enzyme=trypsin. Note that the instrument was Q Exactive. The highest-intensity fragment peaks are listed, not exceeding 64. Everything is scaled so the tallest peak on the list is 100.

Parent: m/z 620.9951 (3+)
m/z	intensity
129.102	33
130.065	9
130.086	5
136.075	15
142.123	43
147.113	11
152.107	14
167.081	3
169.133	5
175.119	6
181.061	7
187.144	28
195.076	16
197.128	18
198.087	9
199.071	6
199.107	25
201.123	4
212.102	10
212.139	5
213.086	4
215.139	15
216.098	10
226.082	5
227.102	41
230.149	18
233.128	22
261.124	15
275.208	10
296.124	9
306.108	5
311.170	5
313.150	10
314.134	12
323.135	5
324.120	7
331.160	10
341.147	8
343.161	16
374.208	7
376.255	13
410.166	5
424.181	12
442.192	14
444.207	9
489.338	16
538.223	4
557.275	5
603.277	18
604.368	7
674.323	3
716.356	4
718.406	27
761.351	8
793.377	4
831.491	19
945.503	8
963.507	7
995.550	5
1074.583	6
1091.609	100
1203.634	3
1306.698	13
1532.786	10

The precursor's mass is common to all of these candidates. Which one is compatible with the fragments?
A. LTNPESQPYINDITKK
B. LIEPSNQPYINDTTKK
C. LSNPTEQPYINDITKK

A, sequence LTNPESQPYINDITKK. Number of matched b and y ions: 11 for A, 3 for B and 9 for C.

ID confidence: 99%
Annotation: 1091.609 is y_9+; 129.102 is y_1-H2O+; 187.144 is a_2+; 718.406 is y_6+; 831.491 is y_7+; 603.277 is PYIND internal; 197.128 is b_2-H2O+; 489.338 is y_4+; 343.161 is IND internal; 215.139 is b_2+; 136.075 is imm(Y); 442.192 is TNPE internal; 376.255 is y_3+; 1306.698 is y_11+; 314.134 is PES internal; 147.113 is y_1+; 275.208 is y_2+; 313.150 is TNP internal; 1532.786 is y_13+; 444.207 is NDIT internal; 296.124 is PES-H2O internal; 341.147 is NPE internal; 604.368 is y_5+; 374.208 is PYI internal; 1074.583 is y_9-NH3+; 311.170 is b_3-H2O+; 323.135 is NPE-H2O internal; 130.086 is y_1-NH3+; 716.356 is PYINDI internal